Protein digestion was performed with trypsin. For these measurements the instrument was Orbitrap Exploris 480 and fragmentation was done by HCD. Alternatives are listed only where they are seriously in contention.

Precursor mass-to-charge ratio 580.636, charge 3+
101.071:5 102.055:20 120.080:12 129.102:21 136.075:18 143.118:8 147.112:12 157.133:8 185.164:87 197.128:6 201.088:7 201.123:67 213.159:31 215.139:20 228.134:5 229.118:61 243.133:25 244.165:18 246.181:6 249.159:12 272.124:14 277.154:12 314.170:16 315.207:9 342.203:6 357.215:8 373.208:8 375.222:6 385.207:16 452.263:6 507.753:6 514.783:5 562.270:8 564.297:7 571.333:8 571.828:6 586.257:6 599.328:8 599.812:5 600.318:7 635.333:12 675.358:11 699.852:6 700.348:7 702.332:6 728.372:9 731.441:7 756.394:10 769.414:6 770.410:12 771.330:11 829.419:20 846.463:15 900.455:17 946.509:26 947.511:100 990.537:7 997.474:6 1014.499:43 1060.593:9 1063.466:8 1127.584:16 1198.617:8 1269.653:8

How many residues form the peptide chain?
Residues: 16.

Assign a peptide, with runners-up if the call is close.
VELEAAINATEFHAPK (secure)

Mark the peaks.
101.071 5 none
102.055 20 imm E
120.080 12 imm F
129.102 21 y1-18
136.075 18 none
143.118 8 none
147.112 12 y1
157.133 8 none
185.164 87 none
197.128 6 none
201.088 7 none
201.123 67 a2
213.159 31 none
215.139 20 none
228.134 5 none
229.118 61 b2
243.133 25 none
244.165 18 y2
246.181 6 none
249.159 12 none
272.124 14 internal EAA
277.154 12 none
314.170 16 internal LEA
315.207 9 none
342.203 6 b3
357.215 8 none
373.208 8 none
375.222 6 none
385.207 16 internal LEAA
452.263 6 y4
507.753 6 y9^2+
514.783 5 none
562.270 8 none
564.297 7 y10^2+
571.333 8 none
571.828 6 none
586.257 6 none
599.328 8 y5
599.812 5 y11^2+
600.318 7 y11^2+ isotope
635.333 12 y12^2+
675.358 11 none
699.852 6 y13^2+
700.348 7 y13^2+ isotope
702.332 6 none
728.372 9 y6
731.441 7 none
756.394 10 y14^2+
769.414 6 none
770.410 12 none
771.330 11 none
829.419 20 y7
846.463 15 none
900.455 17 y8
946.509 26 none
947.511 100 none
990.537 7 none
997.474 6 y9-17
1014.499 43 y9
1060.593 9 none
1063.466 8 none
1127.584 16 y10
1198.617 8 y11
1269.653 8 y12

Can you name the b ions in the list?
b2 and b3.